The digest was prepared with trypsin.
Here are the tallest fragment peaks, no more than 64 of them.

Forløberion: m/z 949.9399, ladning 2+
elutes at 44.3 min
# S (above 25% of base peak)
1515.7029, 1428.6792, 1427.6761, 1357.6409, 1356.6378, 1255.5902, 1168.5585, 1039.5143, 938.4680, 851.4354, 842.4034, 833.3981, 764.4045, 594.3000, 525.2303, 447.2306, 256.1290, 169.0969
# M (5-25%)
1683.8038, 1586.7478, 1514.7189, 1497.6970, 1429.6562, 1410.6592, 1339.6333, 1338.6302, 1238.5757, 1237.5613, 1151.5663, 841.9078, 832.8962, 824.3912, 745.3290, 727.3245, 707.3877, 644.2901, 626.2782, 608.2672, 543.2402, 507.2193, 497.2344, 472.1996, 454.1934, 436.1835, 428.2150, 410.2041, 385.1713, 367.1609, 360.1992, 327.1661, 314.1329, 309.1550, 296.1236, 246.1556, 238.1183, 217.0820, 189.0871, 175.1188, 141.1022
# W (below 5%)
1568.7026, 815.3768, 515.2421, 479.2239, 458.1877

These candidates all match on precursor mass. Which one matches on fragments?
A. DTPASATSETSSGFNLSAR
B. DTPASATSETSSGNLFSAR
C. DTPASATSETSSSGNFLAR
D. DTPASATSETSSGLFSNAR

It's D: DTPASATSETSSGLFSNAR. Matching b and y ions: 19 for A, 19 for B, 18 for C and 22 for D.

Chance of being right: 99%
Fragment assignments: 175.12 y_1 | 246.16 y_2 | 360.20 y_3 | 447.23 y_4 | 594.30 y_5 | 707.39 y_6 | 764.40 y_7 | 851.44 y_8 | 938.47 y_9 | 1039.51 y_10 | 1168.56 y_11 | 1255.59 y_12 | 1356.64 y_13 | 1427.68 y_14 | 1514.72 y_15 | 841.91 y_17 2+ | 217.08 b_2 | 314.13 b_3 | 385.17 b_4 | 472.20 b_5 | 543.24 b_6 | 644.29 b_7 | 1338.63 y_13-H2O | 1410.66 y_14-NH3 | 832.90 y_17-H2O 2+ | 296.12 b_3-H2O | 367.16 b_4-H2O | 454.19 b_5-H2O | 525.23 b_6-H2O | 626.28 b_7-H2O | 189.09 a_2 | 515.24 a_6 | 141.10 internal-PA-CO | 169.10 internal-PA | 238.12 internal-PAS-H2O | 256.13 internal-PAS | 327.17 internal-PASA | 428.22 internal-PASAT | 1339.63 y_13-H2O 13C | 1357.64 y_13 13C | 1428.68 y_14 13C